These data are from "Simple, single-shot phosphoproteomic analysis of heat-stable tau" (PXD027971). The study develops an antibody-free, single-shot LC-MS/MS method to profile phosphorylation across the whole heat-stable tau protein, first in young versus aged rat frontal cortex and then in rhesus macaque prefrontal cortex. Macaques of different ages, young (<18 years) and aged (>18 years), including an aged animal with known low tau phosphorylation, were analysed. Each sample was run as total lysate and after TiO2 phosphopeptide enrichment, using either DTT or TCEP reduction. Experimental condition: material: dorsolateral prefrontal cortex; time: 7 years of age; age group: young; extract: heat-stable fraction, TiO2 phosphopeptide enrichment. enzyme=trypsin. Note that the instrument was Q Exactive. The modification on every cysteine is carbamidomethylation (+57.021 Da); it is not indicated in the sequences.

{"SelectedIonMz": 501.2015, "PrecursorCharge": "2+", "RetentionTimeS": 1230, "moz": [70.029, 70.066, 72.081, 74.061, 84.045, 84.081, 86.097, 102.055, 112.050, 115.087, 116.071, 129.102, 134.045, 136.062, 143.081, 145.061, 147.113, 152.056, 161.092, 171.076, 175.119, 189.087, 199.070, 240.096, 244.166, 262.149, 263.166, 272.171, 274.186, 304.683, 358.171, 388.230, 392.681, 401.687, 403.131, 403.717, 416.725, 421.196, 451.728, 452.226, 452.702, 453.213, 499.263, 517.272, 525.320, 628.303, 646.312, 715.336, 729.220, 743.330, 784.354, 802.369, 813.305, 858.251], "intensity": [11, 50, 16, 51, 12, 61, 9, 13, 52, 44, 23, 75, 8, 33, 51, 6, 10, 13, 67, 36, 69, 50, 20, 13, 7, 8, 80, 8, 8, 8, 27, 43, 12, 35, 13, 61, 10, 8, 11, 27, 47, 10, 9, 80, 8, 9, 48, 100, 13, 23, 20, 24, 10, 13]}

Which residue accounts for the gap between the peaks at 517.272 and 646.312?
Peak-to-peak difference 129.040; matches glutamate (E), residue mass 129.043.

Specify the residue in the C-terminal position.
Arginine (R).

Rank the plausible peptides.
TSS[+79.9663]EENVR (confidence 99%)

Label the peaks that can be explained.
y1 175.119, y2 274.186, y3 388.230, y4 517.272, y5 646.312, b2 189.087, y4-H2O 499.263, y5-H2O 628.303, y6-H3PO4 715.336, y6-H3PO4++ 358.171, y7-H3PO4 802.369, y7-H3PO4++ 401.687, b2-H2O 171.076, a1 74.061, a2 161.092, V immonium 72.081, E-H2O immonium 84.045, E immonium 102.055

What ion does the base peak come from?
The identity of the m/z 715.336 peak is y6-H3PO4: the last 6 residues (SEENVR), charge 1+ after loss of phosphoric acid.

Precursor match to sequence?
+2.2 ppm, based on a calculated m/z of 501.2004.